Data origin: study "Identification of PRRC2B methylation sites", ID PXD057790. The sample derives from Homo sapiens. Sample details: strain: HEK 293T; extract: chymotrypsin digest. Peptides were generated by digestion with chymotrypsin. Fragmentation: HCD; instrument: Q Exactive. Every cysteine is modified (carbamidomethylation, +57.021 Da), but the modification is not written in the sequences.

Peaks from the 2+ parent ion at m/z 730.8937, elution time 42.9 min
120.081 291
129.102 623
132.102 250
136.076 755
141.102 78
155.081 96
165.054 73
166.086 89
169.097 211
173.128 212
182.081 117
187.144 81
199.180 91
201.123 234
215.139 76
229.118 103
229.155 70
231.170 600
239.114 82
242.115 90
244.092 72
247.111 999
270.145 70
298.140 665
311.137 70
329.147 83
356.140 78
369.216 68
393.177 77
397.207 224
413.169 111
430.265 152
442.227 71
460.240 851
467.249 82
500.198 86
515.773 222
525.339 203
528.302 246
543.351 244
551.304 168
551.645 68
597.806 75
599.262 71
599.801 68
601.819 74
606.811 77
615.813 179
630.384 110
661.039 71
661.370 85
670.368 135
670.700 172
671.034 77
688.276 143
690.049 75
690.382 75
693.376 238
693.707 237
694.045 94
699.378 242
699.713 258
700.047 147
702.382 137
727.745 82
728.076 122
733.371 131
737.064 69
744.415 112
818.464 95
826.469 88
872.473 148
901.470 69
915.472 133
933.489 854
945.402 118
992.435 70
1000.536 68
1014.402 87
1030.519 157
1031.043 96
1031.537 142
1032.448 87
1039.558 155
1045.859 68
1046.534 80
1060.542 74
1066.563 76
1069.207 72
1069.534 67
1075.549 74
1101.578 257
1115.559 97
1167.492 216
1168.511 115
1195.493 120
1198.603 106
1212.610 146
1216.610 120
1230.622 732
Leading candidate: SLKTISTSDPAEVL - 0.99
Formula: C63H109N15O24
Theoretical neutral mass: 1459.7770 Da
Precursor error: -2.8 ppm
Intensity explained: 35%
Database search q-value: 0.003
Residues whose order the peaks leave open: S1-L2, K3-T4, T7-S8
Fragment ions: 132.102: y1 | 173.128: a2 | 201.123: b2 | 231.170: y2 | 298.140: PAE internal | 397.207: PAEV internal | 413.169: DPAE internal | 430.265: b4 | 467.249: b9++ | 515.773: b10++ | 525.339: b5-H2O | 528.302: y5 | 543.351: b5 | 606.811: b12-H2O++ | 615.813: b12++ | 630.384: b6 | 818.464: b8 | 915.472: b9-H2O | 933.489: b9 | 1101.578: b11 | 1212.610: b12-H2O | 1230.622: b12